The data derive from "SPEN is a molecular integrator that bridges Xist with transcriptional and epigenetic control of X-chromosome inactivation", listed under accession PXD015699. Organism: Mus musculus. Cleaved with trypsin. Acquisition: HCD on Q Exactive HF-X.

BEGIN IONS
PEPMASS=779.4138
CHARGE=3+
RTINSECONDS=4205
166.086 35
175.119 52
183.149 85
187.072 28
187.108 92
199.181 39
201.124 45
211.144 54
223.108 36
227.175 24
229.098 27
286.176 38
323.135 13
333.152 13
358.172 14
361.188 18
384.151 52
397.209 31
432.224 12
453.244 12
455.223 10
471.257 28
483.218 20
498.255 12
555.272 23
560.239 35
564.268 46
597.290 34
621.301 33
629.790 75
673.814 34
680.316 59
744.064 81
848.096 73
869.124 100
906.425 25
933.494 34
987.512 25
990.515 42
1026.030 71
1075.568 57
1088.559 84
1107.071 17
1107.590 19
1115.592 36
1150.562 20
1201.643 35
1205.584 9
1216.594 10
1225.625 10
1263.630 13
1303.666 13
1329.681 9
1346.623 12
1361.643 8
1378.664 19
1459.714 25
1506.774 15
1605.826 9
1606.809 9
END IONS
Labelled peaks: y8+ at 906.425; y10+ +LM at 1150.562; y11+ +L at 1263.630; y12+ +D at 1378.664; y14+ +VK at 1605.826; y16++ +FI at 933.494; y17++ +N at 990.515; y18++ +A at 1026.030; y19++ +V at 1075.568; b2+ +SV at 187.108; b3+ +V at 286.176; b5+ +AN at 471.257; y12-NH3+ at 1361.643; b5-H2O+ at 453.244; VANF internal at 432.224
First choice: SVVANFIVKDLLMNDRSTGEK
Certainty: confident, 99%
PTMs: none; Monoisotopic mass: 2335.2206 Da; Precursor error: -0.4 ppm; Cleavages seen: 9 of 20; Precursor neutral mass: 2335.220 Da; Order taken from the database: S1-V2, F6-I7, V8-K9, L12-M13, N14-K21